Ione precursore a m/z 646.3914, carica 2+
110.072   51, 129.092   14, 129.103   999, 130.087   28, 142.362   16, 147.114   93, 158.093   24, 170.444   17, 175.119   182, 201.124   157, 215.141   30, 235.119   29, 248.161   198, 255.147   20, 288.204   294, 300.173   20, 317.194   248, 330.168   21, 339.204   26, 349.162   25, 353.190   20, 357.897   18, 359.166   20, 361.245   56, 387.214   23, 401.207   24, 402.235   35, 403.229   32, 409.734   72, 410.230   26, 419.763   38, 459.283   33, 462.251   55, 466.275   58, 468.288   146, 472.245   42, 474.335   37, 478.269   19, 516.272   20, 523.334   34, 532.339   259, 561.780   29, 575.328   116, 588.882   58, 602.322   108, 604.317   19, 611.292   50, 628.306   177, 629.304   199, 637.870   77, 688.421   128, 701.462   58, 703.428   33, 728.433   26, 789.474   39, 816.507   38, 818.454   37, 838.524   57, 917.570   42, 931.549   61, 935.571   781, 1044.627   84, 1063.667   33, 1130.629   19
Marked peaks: [(147.114, "y1"), (248.161, "y2"), (361.245, "y3"), (474.335, "y4"), (701.462, "y6"), (838.524, "y7"), (419.763, "y7²⁺"), (935.571, "y8"), (468.288, "y8²⁺"), (1063.667, "y9"), (532.339, "y9²⁺"), (588.882, "y10²⁺"), (353.190, "b6²⁺"), (818.454, "b7"), (409.734, "b7²⁺"), (931.549, "b8"), (466.275, "b8²⁺"), (1044.627, "b9"), (129.103, "y1-H2O"), (130.087, "y1-NH3"), (917.570, "y8-H2O"), (459.283, "y8-H2O²⁺"), (523.334, "y9-H2O²⁺"), (339.204, "b3-H2O"), (201.124, "a2"), (637.870, "parent-NH3²⁺"), (215.141, "internal IT"), (235.119, "internal PH"), (349.162, "internal PHN"), (462.251, "internal PHNI"), (688.421, "internal PHNILI"), (110.072, "immonium H")]
Sequence: DIKPHNILITK (moderate, 65%) or DIKPHNILLTK (very low, 35%)
Observed mass: 1290.768 Da

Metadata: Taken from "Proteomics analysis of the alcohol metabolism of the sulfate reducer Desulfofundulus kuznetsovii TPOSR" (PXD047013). Source species: Desulfofundulus sp. TPOSR. Experimental condition: strain: TPOSR (DSM 110707); genome: GCF_011393055.1; material: cells; treatment: lactate (20 mM) as electron donor; time: mid-exponential phase. Digestion of the proteins employed trypsin. Note that the data were acquired on Orbitrap Exploris 480 with HCD fragmentation.